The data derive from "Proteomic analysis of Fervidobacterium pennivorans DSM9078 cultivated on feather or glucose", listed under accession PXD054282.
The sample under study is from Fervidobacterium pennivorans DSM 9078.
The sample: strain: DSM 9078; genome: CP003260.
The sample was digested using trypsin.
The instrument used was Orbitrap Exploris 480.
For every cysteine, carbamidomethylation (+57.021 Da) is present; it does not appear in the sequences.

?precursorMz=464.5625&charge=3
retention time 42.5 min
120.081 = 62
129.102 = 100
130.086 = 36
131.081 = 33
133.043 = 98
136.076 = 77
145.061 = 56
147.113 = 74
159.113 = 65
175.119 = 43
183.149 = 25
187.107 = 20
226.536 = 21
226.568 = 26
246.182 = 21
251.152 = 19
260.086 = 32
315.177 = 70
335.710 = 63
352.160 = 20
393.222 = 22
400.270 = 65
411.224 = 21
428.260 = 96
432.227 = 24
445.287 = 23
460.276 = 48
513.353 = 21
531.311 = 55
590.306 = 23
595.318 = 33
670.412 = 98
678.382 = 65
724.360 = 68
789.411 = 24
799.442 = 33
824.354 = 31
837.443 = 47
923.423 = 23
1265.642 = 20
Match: RASICGTDVHIY
Confidence: tentative, 60%
Ion assignments:
immonium C(cam): 133.04
b4: 428.26
immonium Y: 136.08
b3: 315.18
a4: 400.27
y3: 432.23